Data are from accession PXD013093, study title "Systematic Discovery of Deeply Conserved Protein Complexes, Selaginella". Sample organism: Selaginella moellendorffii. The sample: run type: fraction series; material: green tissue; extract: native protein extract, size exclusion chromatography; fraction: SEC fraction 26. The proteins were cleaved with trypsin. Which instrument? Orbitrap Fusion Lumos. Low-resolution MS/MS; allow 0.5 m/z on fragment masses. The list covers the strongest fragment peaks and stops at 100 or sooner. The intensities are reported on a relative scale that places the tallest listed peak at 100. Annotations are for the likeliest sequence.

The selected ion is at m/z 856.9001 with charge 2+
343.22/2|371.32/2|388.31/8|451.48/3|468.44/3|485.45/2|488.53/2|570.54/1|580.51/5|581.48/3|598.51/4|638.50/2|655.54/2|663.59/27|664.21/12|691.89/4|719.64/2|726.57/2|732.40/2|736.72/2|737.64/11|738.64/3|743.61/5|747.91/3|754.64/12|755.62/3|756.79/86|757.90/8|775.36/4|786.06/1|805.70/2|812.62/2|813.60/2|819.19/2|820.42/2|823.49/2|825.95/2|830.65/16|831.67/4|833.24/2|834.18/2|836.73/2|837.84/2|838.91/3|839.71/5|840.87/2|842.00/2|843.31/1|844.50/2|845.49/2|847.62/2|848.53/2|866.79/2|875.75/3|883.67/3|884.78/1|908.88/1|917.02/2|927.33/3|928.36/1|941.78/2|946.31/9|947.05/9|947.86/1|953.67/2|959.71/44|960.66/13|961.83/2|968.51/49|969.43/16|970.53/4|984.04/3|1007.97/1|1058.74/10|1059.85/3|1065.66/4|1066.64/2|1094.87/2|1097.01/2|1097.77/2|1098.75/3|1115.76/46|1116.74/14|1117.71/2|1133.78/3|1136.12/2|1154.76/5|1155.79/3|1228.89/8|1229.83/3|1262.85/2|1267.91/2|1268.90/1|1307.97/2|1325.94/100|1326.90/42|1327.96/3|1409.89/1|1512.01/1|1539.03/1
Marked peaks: 388.31 (b3) | 451.48 (y3) | 468.44 (b4-NH3) | 598.51 (b5) | 638.50 (b6-NH3) | 655.54 (b6) | 663.59 (y11++) | 736.72 (b7-H2O) | 737.64 (b7-NH3) | 738.64 (b7-NH3 isotope) | 743.61 (y5) | 754.64 (b7) | 755.62 (b7 isotope) | 756.79 (y12++) | 830.65 (y6) | 831.67 (y6 isotope) | 883.67 (b8) | 884.78 (b8 isotope) | 959.71 (y7) | 960.66 (y7 isotope) | 1058.74 (y8) | 1059.85 (y8 isotope) | 1097.77 (y9-H2O) | 1098.75 (y9-NH3) | 1115.76 (y9) | 1133.78 (b10) | 1228.89 (y10) | 1229.83 (y10 isotope) | 1262.85 (b11) | 1325.94 (y11) | 1326.90 (y11 isotope) | 1409.89 (b12)
Peptide matches: {"SNWPIGVESYEFER": "very high"}
Modified residues: none; Monoisotopic mass: 1711.7842 Da; Precursor mass error: +0.8 ppm; Backbone bonds with an ion: 11 of 13; Neutral mass: 1711.786 Da; Residues whose order the peaks leave open: S1-N2, E13-R14